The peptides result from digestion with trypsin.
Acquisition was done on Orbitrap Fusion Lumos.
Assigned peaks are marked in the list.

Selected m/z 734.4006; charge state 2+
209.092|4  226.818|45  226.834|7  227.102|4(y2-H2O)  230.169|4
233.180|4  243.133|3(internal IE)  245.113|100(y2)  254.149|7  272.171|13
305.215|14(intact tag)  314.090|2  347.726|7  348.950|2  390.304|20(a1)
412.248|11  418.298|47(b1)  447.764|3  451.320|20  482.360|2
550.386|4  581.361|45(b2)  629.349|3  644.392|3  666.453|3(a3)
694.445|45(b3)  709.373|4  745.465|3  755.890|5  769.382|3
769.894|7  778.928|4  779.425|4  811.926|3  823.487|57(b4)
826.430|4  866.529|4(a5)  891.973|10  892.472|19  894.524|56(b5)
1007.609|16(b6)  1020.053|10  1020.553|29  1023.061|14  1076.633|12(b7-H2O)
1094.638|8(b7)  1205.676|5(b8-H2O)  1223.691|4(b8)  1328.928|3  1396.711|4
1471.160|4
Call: (tmtpro)-LYIEAISEPE
ID confidence: secure
Runners-up: none in contention
Mods: a TMTpro tag on the N-terminus
Mass error: +2.5 ppm
Explained intensity: 62%
Bond coverage: 8 of 9
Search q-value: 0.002
Protein match: DUF992 domain-containing protein (Bd2918, Q6MJ65)
Protein positions: 210-219
Taxon: Bdellovibrio bacteriovorus
Order not fixed by the main ion series: P9-E10